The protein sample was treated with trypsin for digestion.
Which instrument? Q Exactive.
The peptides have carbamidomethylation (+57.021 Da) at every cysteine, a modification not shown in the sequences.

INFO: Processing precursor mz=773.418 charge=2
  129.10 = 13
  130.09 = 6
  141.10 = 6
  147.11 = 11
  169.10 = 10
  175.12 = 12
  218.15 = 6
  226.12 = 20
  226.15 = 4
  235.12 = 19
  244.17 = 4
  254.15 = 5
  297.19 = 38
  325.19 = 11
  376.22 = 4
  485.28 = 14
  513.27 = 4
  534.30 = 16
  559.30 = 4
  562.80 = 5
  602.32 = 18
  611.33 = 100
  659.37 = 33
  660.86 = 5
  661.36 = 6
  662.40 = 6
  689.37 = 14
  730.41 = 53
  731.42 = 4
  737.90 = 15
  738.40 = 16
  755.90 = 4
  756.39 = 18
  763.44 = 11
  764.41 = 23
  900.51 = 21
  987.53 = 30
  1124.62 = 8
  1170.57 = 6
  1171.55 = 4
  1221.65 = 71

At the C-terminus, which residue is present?
Arginine, written R.

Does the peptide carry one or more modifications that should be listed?
No, none to report.

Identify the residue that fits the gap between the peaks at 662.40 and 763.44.
Gap 101.04: threonine (T), residue mass 101.05.

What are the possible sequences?
  APGVPHSHTKPYVR (very strong, 99%)

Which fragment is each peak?
175.12 = y1 | 534.30 = y4 | 662.40 = y5 | 763.44 = y6 | 900.51 = y7 | 987.53 = y8 | 562.80 = y9^2 | 1221.65 = y10 | 611.33 = y10^2 | 660.86 = y11^2 | 689.37 = y12^2 | 737.90 = y13^2 | 169.10 = b2 | 226.12 = b3 | 325.19 = b4 | 559.30 = b6 | 602.32 = y10-H2O^2 | 141.10 = a2 | 297.19 = a4 | 764.41 = parent-H2O^2 | 226.15 = int. KP | 235.12 = int. PH | 254.15 = int. PGV | 661.36 = y11^2 isotope | 738.40 = y13^2 isotope